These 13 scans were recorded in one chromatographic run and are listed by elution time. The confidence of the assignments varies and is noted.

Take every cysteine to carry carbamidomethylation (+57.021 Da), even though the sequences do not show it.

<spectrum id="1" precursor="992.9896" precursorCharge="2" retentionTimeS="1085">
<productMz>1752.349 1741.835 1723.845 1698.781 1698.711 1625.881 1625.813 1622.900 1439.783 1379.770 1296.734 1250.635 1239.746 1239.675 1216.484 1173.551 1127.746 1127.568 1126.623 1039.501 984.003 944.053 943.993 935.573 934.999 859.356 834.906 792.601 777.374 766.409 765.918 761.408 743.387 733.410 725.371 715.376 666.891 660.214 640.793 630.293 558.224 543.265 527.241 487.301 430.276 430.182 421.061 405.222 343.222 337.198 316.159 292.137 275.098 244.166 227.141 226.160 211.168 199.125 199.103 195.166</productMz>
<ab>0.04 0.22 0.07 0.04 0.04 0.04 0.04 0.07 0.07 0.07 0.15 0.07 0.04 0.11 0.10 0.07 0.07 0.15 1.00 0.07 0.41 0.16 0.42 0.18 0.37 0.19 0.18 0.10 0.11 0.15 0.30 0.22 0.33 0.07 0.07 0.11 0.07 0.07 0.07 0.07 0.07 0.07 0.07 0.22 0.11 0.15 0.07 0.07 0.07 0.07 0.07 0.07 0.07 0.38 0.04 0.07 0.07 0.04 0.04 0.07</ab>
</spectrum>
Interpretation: LSSS[Phospho]PHGIPTGSSPIGSVPK
Certainty: 70%
Competing matches: LS[Phospho]SSPHGIPTGSSPIGSVPK, probability 15%; LSS[Phospho]SPHGIPTGSSPIGSVPK, probability 5%
Peaks accounted for (best match): 227.141: y(2)-NH3 | 244.166: y(2) | 405.222: internal-PHGI | 761.408: b(8)-H3PO4 | 765.918: y(16) 2+ | 859.356: b(8) | 943.993: prec-H3PO4 2+ | 984.003: prec-H2O 2+ | 1126.623: y(12) | 1239.675: y(13) | 1296.734: y(14) | 1741.835: b(18)

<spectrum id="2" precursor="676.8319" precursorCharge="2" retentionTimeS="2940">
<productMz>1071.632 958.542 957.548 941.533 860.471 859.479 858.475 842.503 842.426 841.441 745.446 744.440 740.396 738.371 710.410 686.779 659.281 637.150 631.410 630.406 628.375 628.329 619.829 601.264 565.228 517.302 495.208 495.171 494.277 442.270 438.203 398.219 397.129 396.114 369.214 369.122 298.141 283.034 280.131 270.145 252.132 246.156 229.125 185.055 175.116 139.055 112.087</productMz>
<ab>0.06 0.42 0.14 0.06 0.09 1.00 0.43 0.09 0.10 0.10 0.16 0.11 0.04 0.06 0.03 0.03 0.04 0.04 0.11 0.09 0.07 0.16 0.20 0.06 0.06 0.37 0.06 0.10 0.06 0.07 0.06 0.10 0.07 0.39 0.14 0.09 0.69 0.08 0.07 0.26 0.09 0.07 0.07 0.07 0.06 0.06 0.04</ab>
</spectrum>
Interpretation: S[Phospho]DLVNNLGTIAR
Certainty: 99%
Peaks accounted for: 112.087: imm. R-NH3 | 175.116: y(1) | 185.055: b(2)-H3PO4 | 229.125: y(2)-NH3 | 246.156: y(2) | 283.034: b(2) | 298.141: b(3)-H3PO4 | 396.114: b(3) | 442.270: y(4)-H2O | 517.302: y(5) | 630.406: y(6) | 738.371: b(7)-H3PO4 | 744.440: y(7) | 841.441: y(8)-NH3 | 858.475: y(8) | 957.548: y(9)

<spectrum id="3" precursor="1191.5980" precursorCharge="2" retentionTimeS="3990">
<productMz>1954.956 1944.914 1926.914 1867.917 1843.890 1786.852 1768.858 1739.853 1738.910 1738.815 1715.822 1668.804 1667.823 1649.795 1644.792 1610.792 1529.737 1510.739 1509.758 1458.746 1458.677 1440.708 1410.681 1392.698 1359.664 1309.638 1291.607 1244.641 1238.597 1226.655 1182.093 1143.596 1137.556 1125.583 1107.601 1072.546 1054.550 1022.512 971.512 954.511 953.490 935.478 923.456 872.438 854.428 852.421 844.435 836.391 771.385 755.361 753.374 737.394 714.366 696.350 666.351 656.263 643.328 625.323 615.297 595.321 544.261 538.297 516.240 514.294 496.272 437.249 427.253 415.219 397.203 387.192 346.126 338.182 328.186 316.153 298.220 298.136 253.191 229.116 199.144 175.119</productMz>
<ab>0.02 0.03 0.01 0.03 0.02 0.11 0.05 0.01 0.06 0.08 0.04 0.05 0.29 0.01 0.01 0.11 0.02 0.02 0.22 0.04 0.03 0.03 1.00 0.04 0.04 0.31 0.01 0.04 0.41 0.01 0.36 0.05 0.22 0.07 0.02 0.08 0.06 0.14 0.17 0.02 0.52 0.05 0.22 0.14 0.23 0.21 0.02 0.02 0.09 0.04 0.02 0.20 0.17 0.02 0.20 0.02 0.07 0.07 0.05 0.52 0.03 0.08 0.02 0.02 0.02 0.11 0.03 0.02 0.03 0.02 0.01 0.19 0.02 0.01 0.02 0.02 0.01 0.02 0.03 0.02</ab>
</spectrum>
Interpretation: LS[Phospho]KVFAFVDLGNSIPVNYYR
Certainty: 65%
Peaks accounted for: 175.119: y(1) | 328.186: internal-VDL | 338.182: y(2) | 615.297: y(4) | 714.366: y(5) | 737.394: b(14)-H3PO4 2+ | 1125.583: y(9) | 1392.698: y(12)-H2O | 1410.681: y(12) | 1440.708: b(13)-H2O | 1458.677: b(13) | 1509.758: y(13)

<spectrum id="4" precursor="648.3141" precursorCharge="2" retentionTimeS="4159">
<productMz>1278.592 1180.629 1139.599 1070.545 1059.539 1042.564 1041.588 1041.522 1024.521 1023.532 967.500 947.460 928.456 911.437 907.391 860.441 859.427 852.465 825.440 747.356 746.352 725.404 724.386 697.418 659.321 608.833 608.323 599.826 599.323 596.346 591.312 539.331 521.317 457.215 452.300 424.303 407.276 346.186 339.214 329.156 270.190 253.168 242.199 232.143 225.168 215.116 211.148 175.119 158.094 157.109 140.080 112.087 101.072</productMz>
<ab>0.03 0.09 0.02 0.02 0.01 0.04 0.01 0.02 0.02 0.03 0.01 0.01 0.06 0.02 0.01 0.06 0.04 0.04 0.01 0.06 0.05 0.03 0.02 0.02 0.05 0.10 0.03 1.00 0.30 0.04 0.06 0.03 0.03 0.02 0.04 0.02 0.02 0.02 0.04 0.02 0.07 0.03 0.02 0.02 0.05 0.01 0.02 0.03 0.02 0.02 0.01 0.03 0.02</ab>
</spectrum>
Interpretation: RLS[Phospho]ISGQQNGR
Certainty: 99%
Peaks accounted for: 101.072: imm. Q | 112.087: imm. R-NH3 | 157.109: y(1)-H2O | 158.094: y(1)-NH3 | 175.119: y(1) | 215.116: y(2)-NH3 | 232.143: y(2) | 242.199: a(2) | 253.168: b(2)-NH3 | 270.190: b(2) | 329.156: y(3)-NH3 | 339.214: b(3)-H3PO4 | 346.186: y(3) | 452.300: b(4)-H3PO4 | 457.215: y(4)-NH3 | 539.331: b(5)-H3PO4 | 596.346: b(6)-H3PO4 | 599.323: prec-H3PO4 2+ | 659.321: y(6) | 746.352: y(7) | 852.465: b(8)-H3PO4 | 859.427: y(8) | 928.456: y(9)-H3PO4 | 1023.532: b(10)-H3PO4

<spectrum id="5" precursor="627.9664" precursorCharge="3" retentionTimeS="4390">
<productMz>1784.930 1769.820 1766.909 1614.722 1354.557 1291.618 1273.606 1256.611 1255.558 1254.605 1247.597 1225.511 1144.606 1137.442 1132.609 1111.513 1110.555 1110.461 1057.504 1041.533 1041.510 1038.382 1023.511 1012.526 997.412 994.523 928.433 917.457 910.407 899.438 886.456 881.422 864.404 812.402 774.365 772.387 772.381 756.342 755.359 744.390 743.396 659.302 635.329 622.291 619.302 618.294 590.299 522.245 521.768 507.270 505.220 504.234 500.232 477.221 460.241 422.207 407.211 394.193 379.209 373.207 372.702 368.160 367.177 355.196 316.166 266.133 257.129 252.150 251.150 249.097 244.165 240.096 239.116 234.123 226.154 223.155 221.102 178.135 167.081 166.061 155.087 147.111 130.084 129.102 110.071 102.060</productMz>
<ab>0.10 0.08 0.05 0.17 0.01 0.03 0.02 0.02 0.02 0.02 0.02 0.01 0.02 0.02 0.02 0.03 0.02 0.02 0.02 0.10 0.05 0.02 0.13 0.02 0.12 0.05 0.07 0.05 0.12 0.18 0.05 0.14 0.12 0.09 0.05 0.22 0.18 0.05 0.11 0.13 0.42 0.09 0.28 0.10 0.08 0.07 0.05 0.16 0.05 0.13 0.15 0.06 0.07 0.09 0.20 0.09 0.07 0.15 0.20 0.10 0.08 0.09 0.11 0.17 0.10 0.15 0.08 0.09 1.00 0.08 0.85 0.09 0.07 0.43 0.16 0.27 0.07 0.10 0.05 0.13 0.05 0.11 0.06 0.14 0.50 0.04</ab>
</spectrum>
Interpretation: LHQQQHLSS[Phospho]PSVSEPK
Certainty: 90%
Competing matches: LHQQQHLS[Phospho]SPSVSEPK, probability 10%
Peaks accounted for (best match): 110.071: imm. H | 129.102: y(1)-H2O | 130.084: y(1)-NH3 | 147.111: y(1) | 223.155: a(2) | 226.154: y(2)-H2O | 244.165: y(2) | 251.150: b(2) | 355.196: y(3)-H2O | 373.207: y(3) | 379.209: b(3) | 460.241: y(4) | 500.232: internal-PSVSE | 507.270: b(4) | 522.245: internal-HQQQ | 618.294: b(5)-NH3 | 622.291: prec-NH3 3+ | 635.329: b(5) | 743.396: y(7) | 744.390: a(6) | 755.359: b(13) 2+ | 772.387: b(6) | 812.402: y(8)-H3PO4 | 899.438: y(9)-H3PO4 | 910.407: y(8) | 997.412: y(9) | 1012.526: y(10)-H3PO4 | 1041.533: b(9)-H3PO4 | 1614.722: y(14)-NH3

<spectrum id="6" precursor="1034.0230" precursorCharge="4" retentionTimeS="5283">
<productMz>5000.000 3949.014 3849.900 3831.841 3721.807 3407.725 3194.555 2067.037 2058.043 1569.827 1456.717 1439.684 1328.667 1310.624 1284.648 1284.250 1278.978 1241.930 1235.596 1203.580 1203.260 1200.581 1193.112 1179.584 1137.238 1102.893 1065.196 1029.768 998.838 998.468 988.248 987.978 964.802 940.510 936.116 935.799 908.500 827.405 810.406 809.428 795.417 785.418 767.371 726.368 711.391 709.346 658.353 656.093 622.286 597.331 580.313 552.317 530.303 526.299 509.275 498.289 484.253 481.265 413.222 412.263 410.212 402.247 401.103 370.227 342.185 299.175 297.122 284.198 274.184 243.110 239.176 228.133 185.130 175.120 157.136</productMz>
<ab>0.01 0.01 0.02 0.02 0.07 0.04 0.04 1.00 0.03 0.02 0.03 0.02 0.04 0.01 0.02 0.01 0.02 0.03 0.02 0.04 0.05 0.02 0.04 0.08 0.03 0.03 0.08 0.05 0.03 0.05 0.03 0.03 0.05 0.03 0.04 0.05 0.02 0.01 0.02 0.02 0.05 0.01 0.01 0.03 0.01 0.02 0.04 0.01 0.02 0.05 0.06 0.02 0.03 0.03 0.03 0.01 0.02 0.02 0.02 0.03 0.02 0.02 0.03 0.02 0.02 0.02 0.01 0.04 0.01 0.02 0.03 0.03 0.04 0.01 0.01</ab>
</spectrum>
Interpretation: IAVQNAETLSLTSPRS[Phospho]PTGSTTSALLQQYELHQQQVR
Certainty: 40%
Competing matches: IAVQNAETLSLTS[Phospho]PRSPTGSTTSALLQQYELHQQQVR, probability 40%; IAVQNAETLS[Phospho]LTSPRSPTGSTTSALLQQYELHQQQVR, probability 10%; IAVQNAETLSLT[Phospho]SPRSPTGSTTSALLQQYELHQQQVR, probability 5%
Peaks accounted for (best match): 157.136: a(2) | 175.120: y(1) | 185.130: b(2) | 228.133: internal-VQ | 243.110: internal-QN | 274.184: y(2) | 284.198: b(3) | 402.247: y(3) | 412.263: b(4) | 484.253: internal-QQQV | 509.275: b(5)-NH3 | 526.299: b(5) | 530.303: y(4) | 580.313: b(6)-NH3 | 597.331: b(6) | 658.353: y(5) | 709.346: b(7)-NH3 | 726.368: b(7) | 785.418: y(12) 2+ | 795.417: y(6) | 809.428: b(8)-H2O | 810.406: b(8)-NH3 | 908.500: y(7) | 935.799: y(24) 3+ | 940.510: b(9) | 964.802: y(25) 3+ | 998.468: y(26) 3+ | 1029.768: prec-NH3 4+ | 1065.196: y(28) 3+ | 1102.893: y(29) 3+ | 1179.584: y(31) 3+ | 1193.112: y(21) 2+ | 1203.260: y(32) 3+ | 1328.667: y(10) | 1439.684: y(11)-NH3 | 1456.717: y(11) | 1569.827: y(12) | 2067.037: prec 2+ | 3407.725: y(30) | 3721.807: y(33) | 3831.841: y(34)-H2O | 3849.900: y(34) | 3949.014: y(35)

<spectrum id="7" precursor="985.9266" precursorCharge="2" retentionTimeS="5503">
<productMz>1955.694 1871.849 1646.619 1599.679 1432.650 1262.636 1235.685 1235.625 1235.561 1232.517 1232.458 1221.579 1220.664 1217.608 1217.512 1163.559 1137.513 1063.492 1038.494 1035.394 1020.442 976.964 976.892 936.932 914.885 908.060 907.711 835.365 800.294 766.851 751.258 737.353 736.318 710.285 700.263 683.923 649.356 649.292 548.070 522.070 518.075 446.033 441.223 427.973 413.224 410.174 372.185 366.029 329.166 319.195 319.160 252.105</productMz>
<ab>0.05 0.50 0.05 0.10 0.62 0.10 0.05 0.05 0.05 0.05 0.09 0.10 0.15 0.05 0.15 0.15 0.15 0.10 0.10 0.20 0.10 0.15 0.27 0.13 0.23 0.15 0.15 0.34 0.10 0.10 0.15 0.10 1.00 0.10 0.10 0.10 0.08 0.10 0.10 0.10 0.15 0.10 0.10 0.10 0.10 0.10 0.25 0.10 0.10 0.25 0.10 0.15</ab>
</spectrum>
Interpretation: AATGAS[Phospho]PDGNITVSSQDGSR
Certainty: 90%
Peaks accounted for: 372.185: b(5) | 649.292: y(6) | 736.318: y(7) | 751.258: b(8) | 914.885: y(18) 2+ | 936.932: prec-H3PO4 2+ | 1035.394: b(11) | 1038.494: b(12)-H3PO4 | 1163.559: y(11) | 1217.512: b(13)-H2O | 1432.650: y(14) | 1599.679: y(15)

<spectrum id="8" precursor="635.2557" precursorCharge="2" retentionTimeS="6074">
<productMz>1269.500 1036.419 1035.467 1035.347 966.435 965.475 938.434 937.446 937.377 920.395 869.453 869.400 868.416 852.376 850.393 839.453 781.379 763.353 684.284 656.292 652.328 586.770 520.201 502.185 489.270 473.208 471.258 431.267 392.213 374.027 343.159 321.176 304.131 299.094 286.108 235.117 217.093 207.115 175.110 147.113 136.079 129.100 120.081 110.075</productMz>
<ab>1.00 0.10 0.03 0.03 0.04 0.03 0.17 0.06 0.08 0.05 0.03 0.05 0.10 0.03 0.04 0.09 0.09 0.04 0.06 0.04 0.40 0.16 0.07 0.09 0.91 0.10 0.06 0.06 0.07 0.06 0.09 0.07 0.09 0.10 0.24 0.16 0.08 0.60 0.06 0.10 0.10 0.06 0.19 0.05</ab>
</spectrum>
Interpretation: S[Phospho]FSSEYPASSK
Certainty: 75%
Competing matches: SFS[Phospho]SEYPASSK, probability 25%
Peaks accounted for (best match): 120.081: imm. F | 147.113: y(1) | 304.131: b(3)-H3PO4 | 321.176: y(3) | 392.213: y(4) | 471.258: y(5)-H2O | 489.270: y(5) | 520.201: b(5)-H3PO4 | 652.328: y(6) | 763.353: y(7)-H2O | 781.379: y(7) | 850.393: y(8)-H2O | 868.416: y(8) | 1269.500: prec

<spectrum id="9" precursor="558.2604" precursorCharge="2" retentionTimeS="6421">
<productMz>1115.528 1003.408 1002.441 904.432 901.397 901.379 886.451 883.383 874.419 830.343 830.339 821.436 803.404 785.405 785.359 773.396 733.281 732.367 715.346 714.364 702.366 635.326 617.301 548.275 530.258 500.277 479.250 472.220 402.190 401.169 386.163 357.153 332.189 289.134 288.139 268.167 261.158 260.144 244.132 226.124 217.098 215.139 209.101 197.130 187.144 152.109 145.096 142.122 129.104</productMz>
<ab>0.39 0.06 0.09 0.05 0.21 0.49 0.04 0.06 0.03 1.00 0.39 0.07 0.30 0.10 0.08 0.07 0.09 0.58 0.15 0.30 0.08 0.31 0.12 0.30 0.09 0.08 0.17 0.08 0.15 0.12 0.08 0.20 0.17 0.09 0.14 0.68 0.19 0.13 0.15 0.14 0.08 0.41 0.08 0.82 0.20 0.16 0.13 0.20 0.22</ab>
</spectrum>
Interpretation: LTAPSS[Phospho]FANK
Certainty: 85%
Competing matches: LTAPS[Phospho]SFANK, probability 15%
Peaks accounted for (best match): 129.104: y(1)-H2O | 187.144: a(2) | 197.130: b(2)-H2O | 215.139: b(2) | 244.132: y(2)-NH3 | 261.158: y(2) | 268.167: b(3)-H2O | 332.189: y(3) | 548.275: y(5)-H3PO4 | 635.326: y(6)-H3PO4 | 732.367: y(7)-H3PO4 | 733.281: y(6) | 803.404: y(8)-H3PO4 | 830.343: y(7) | 883.383: y(8)-H2O | 901.379: y(8) | 1002.441: y(9)

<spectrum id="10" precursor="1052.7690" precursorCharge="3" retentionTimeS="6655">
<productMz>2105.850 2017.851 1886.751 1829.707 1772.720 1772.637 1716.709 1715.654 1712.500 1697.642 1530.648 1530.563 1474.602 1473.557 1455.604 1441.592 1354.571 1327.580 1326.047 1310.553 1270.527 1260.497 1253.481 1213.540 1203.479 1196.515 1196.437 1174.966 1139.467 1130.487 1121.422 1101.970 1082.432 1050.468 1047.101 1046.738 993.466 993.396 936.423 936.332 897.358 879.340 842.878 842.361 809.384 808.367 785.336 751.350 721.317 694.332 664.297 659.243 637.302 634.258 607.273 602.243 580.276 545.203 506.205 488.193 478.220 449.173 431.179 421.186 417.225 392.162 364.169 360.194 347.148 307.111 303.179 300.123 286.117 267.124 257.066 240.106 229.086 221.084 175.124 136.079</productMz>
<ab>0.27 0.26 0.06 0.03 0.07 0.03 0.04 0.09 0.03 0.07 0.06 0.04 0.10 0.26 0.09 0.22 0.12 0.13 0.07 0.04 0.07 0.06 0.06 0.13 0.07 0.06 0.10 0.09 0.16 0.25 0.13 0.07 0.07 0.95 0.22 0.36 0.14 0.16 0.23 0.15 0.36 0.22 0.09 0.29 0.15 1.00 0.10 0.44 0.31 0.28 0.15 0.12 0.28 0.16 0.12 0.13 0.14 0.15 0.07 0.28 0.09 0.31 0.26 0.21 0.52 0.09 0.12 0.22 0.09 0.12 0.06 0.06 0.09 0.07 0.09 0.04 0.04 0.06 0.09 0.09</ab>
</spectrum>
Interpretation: GGGGGYGGGGGYGGQGGGYGGQGGGGYGGQGGGGYGGQR
Certainty: 99%
Peaks accounted for: 286.117: b(5) | 303.179: y(2) | 360.194: y(3) | 417.225: y(4) | 421.186: a(6) | 449.173: b(6) | 488.193: b(7)-H2O | 506.205: b(7) | 545.203: b(8)-H2O | 580.276: y(5) | 602.243: b(9)-H2O | 607.273: y(13) 2+ | 637.302: y(6) | 659.243: b(10)-H2O | 664.297: y(15) 2+ | 694.332: y(7) | 721.317: y(17) 2+ | 751.350: y(8) | 785.336: y(18) 2+ | 808.367: y(9) | 842.361: y(20) 2+ | 879.340: b(12)-H2O | 897.358: b(12) | 936.423: y(10) | 993.396: b(14)-H2O | 993.466: y(11) | 1047.101: prec-NH3 3+ | 1050.468: y(12) | 1101.970: y(26) 2+ | 1121.422: b(15)-H2O | 1130.487: y(27) 2+ | 1139.467: b(15) | 1196.515: y(13)-NH3 | 1203.479: y(28)-NH3 2+ | 1213.540: y(13) | 1253.481: b(17) | 1260.497: y(30)-NH3 2+ | 1310.553: y(15)-NH3 | 1326.047: y(32) 2+ | 1327.580: y(15) | 1354.571: y(33) 2+ | 1441.592: y(17) | 1473.557: b(19) | 1697.642: b(22)-H2O | 1715.654: b(22) | 1772.720: b(23) | 1829.707: b(24) | 1886.751: b(25) | 2017.851: y(24)

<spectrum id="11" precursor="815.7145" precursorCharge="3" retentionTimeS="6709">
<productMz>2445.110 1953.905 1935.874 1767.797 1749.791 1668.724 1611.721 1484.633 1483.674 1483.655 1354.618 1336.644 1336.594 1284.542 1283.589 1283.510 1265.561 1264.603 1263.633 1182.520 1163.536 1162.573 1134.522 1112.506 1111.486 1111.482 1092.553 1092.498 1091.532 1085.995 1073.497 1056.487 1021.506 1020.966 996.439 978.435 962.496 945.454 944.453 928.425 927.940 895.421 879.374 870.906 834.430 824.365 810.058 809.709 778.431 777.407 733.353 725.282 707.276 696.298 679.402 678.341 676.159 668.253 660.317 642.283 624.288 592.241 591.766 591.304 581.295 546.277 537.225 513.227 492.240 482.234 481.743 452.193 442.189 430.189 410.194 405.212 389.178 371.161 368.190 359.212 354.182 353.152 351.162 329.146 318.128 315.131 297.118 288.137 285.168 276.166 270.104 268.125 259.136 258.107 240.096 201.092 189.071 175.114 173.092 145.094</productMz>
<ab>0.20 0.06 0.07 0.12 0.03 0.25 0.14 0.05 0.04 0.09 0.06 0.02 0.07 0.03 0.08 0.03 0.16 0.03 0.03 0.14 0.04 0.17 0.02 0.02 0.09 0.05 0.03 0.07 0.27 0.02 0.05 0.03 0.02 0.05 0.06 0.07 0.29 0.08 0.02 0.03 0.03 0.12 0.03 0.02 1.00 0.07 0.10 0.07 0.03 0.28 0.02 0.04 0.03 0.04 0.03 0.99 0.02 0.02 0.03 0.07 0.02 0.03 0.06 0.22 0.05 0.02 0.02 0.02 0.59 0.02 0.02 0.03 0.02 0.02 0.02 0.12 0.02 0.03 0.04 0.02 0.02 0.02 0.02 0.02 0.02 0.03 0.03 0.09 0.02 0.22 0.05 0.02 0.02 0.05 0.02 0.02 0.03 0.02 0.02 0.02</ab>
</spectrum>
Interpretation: MGVVGHDQATDATAEQGVSVSETR
Certainty: 99%
Peaks accounted for: 173.092: internal-AT | 189.071: b(2) | 240.096: internal-EQ-H2O | 258.107: internal-EQ | 259.136: y(2)-NH3 | 276.166: y(2) | 288.137: b(3) | 315.131: internal-DQA | 318.128: internal-SET | 329.146: internal-AEQ | 405.212: y(3) | 430.189: internal-TAEQ | 481.743: y(9) 2+ | 492.240: y(4) | 546.277: y(10) 2+ | 581.295: b(6) | 591.304: y(5) | 591.766: b(12) 2+ | 642.283: b(13) 2+ | 678.341: y(6) | 777.407: y(7) | 809.709: prec-H2O 3+ | 824.365: b(8) | 834.430: y(8) | 895.421: b(9) | 945.454: y(9)-NH3 | 962.496: y(9) | 978.435: b(10)-H2O | 996.439: b(10) | 1020.966: b(21) 2+ | 1091.532: y(10) | 1111.482: b(11) | 1162.573: y(11) | 1182.520: b(12) | 1263.633: y(12) | 1265.561: b(13)-H2O | 1283.589: b(13) | 1336.594: b(14)-H2O | 1354.618: b(14) | 1483.655: b(15) | 1611.721: b(16) | 1668.724: b(17) | 1749.791: y(17) | 1767.797: b(18) | 1935.874: b(20)-H2O | 1953.905: b(20)

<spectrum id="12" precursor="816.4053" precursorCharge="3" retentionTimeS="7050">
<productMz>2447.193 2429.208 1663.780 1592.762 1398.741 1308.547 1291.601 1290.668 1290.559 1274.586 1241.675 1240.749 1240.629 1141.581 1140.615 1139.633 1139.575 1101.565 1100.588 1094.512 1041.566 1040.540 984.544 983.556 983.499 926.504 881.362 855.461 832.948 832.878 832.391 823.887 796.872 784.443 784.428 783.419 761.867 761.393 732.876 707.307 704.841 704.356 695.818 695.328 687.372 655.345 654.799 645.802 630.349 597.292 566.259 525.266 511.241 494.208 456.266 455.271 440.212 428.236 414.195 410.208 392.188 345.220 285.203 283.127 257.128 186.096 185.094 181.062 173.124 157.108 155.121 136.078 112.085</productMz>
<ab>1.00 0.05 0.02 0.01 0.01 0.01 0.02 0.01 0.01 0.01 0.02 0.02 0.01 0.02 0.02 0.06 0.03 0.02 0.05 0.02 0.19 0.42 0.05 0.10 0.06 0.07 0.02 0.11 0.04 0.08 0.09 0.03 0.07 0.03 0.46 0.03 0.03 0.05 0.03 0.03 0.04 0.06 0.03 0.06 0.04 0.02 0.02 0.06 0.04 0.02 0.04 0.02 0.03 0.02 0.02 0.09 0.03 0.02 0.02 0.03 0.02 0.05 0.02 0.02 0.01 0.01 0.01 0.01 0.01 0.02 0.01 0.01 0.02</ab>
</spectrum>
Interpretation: RKTS[Phospho]PGSSPASATVGGAAPGGLDAVR
Certainty: 35%
Competing matches: RKTSPGSS[Phospho]PASATVGGAAPGGLDAVR, probability 25%; RKTSPGS[Phospho]SPASATVGGAAPGGLDAVR, probability 10%; RKT[Phospho]SPGSSPASATVGGAAPGGLDAVR, probability 10%
Peaks accounted for (best match): 112.085: imm. R-NH3 | 157.108: y(1)-H2O | 285.203: b(2) | 345.220: y(3) | 428.236: y(9) 2+ | 440.212: internal-PGGLD | 455.271: b(4)-H3PO4 | 630.349: y(6) | 645.802: b(13)-H2O 2+ | 654.799: b(13) 2+ | 655.345: b(14)-H3PO4 2+ | 687.372: y(7) | 695.328: b(14)-H2O 2+ | 695.818: b(14)-NH3 2+ | 783.419: b(8)-H3PO4 | 784.428: y(8) | 796.872: b(17) 2+ | 823.887: b(18)-NH3 2+ | 832.391: b(18) 2+ | 855.461: y(9) | 926.504: y(10) | 1040.540: y(12) | 1139.633: y(13) | 1290.559: b(13)-H2O | 1398.741: y(16) | 1592.762: b(17) | 1663.780: b(18) | 2447.193: prec

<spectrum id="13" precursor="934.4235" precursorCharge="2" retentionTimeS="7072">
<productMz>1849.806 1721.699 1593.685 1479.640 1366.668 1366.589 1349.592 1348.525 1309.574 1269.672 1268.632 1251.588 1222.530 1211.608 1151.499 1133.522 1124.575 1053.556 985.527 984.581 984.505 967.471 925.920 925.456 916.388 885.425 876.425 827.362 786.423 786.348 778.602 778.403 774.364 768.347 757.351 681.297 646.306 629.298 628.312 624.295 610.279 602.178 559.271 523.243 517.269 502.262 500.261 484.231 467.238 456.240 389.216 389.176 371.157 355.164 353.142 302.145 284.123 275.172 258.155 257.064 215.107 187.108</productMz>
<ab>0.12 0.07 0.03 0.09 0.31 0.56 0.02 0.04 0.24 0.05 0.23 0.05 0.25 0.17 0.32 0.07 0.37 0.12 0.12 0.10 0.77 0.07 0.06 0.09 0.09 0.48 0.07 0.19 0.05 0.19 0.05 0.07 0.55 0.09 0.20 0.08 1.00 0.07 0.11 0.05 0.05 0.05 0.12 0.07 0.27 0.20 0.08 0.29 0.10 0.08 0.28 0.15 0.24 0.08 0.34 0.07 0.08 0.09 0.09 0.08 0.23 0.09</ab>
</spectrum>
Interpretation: DVSSLGSAS[Phospho]PLQEQNQK
Certainty: 99%
Peaks accounted for: 187.108: a(2) | 275.172: y(2) | 284.123: b(3)-H2O | 371.157: b(4)-H2O | 389.216: y(3) | 484.231: b(5)-H2O | 517.269: y(4) | 559.271: b(6) | 628.312: y(5)-H2O | 629.298: y(5)-NH3 | 646.306: b(7) | 757.351: y(6)-NH3 | 774.364: y(6) | 778.403: y(15)-H3PO4 2+ | 786.348: b(9)-H3PO4 | 827.362: y(15) 2+ | 885.425: prec-H3PO4 2+ | 925.920: prec-NH3 2+ | 967.471: y(8)-NH3 | 984.505: y(8) | 1124.575: b(12)-H3PO4 | 1151.499: y(9) | 1211.608: y(11)-H3PO4 | 1222.530: b(12) | 1268.632: y(12)-H3PO4 | 1309.574: y(11) | 1349.592: y(12)-NH3 | 1366.589: y(12) | 1479.640: b(14) | 1593.685: b(15)

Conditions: Experimental condition: organism: Hordeum vulgare; material: seed embryo; extract: phosphopeptide enrichment (HAMMOC). Proteins were cut into peptides with trypsin. Instrument used: TripleTOF 5600.